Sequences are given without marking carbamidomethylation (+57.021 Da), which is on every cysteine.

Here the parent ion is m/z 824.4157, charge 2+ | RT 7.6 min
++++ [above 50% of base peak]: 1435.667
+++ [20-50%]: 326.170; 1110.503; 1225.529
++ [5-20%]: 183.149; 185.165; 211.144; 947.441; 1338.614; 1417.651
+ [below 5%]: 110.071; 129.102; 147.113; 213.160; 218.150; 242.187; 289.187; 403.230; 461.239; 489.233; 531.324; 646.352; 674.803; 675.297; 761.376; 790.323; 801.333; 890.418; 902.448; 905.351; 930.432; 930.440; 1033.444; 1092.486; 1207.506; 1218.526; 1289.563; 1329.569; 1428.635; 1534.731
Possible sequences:
1. LVPLDYGEDDKNAAK: very high
Mods: none; Chemical formula: C72H114N18O26; Theoretical neutral mass: 1646.8152 Da; Error: +1.0 ppm; Intensity explained: 88%; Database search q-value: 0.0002; Measured neutral mass: 1646.817 Da; Residues whose order the peaks leave open: none
Peaks accounted for: 129.102 is y1-H2O+ | 147.113 is y1+ | 183.149 is internal-PL-CO | 185.165 is a2+ | 211.144 is internal-PL | 213.160 is b2+ | 218.150 is y2+ | 289.187 is y3+ | 326.170 is internal-PLD | 403.230 is y4+ | 489.233 is internal-PLDY | 531.324 is y5+ | 646.352 is y6+ | 675.297 is internal-PLDYGE | 761.376 is y7+ | 890.418 is y8+ | 947.441 is y9+ | 1092.486 is y10-H2O+ | 1110.503 is y10+ | 1225.529 is y11+ | 1338.614 is y12+ | 1417.651 is y13-H2O+ | 1435.667 is y13+ | 1534.731 is y14+

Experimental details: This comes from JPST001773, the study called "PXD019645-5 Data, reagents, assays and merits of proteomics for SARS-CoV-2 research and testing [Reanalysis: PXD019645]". enzyme=trypsin. Measurements were performed with Orbitrap Fusion Lumos as the instrument.